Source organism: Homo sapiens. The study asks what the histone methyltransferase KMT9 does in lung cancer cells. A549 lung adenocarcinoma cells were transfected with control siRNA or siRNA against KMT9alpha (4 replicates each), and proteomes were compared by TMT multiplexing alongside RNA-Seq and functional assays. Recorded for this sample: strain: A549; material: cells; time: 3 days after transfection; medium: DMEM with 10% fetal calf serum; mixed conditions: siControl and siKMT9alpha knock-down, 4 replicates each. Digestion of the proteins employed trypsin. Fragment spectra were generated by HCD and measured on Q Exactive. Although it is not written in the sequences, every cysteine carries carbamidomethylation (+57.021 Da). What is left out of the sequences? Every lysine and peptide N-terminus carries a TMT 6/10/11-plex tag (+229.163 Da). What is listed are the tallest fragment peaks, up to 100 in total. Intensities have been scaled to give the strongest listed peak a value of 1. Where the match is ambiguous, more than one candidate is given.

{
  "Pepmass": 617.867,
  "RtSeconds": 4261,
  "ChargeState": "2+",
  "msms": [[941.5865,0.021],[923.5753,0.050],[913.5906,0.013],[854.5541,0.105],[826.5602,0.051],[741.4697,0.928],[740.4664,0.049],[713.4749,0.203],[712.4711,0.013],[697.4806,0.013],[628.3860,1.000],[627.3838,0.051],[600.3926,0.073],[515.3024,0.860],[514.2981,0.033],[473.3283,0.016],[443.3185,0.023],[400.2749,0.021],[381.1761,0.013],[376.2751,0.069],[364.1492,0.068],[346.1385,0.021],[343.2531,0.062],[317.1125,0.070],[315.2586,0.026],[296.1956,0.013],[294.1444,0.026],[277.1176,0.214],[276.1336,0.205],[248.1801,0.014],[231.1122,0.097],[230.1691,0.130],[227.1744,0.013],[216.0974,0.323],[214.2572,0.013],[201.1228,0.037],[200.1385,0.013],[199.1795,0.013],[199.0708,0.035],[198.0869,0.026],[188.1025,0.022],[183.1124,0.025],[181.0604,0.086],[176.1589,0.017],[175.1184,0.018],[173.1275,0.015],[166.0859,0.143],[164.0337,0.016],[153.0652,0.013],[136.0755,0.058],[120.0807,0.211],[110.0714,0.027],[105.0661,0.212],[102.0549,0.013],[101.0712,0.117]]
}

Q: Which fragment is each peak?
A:
| m/z | ion |
|---|---|
| 166.0859 | y1 +F |
| 294.1444 | y2 +Q |
| 381.1761 | y3 +S |
| 343.2531 | b1 +L |
| 400.2749 | b2 +G |
| 515.3024 | b3 +D |
| 628.3860 | b4 +L |
| 741.4697 | b5 +L |
| 854.5541 | b6 +I |
| 941.5865 | b7 +S |
| 276.1336 | y2-H2O |
| 277.1176 | y2-NH3 |
| 364.1492 | y3-NH3 |
| 923.5753 | b7-H2O |
| 315.2586 | a1 |
| 600.3926 | a4 |
| 713.4749 | a5 |
| 826.5602 | a6 |
| 913.5906 | a7 |
| 173.1275 | internal IS-CO |
| 183.1124 | internal IS-H2O |
| 188.1025 | internal SQ-CO |
| 198.0869 | internal SQ-H2O |
| 199.1795 | internal LL-CO |
| 201.1228 | internal IS |
| 216.0974 | internal SQ |
| 227.1744 | internal LL |
| 101.0712 | immonium Q |
| 120.0807 | immonium F |
| 230.1691 | tag ion |

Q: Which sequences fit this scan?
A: LGDLLISQF
P(correct): 99%
Also possible: nothing close

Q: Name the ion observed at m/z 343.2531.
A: Assignment for m/z 343.2531: b1, i.e. the first residue (L), charge 1+.

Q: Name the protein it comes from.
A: Rho guanine nucleotide exchange factor 2 (ARHGEF2, Q92974), residues 318 to 326.

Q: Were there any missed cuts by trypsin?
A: Count: 0.

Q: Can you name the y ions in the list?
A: y1, y2 and y3.